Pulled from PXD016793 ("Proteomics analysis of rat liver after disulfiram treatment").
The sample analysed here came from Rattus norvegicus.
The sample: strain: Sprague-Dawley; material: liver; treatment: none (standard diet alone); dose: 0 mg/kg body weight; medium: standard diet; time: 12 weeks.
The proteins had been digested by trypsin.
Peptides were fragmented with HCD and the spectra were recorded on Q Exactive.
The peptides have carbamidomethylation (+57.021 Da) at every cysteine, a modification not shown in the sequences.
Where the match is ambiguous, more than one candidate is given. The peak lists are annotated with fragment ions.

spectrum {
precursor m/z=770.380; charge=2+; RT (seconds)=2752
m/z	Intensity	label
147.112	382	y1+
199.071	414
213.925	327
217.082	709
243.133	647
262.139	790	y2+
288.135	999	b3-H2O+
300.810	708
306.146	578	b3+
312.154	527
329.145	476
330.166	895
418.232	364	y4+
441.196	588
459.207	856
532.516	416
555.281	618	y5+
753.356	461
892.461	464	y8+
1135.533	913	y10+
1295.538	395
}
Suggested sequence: ASFVNEHTVHGVDK, probability 99%
Modifications: none | Calculated monoisotopic mass: 1538.7478 Da | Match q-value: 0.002 | Protein's organism: Rattus norvegicus | Neutral mass: 1538.745 Da | Residues whose order the peaks leave open: A1-F3, N5-E6, H7-V9, G11-V12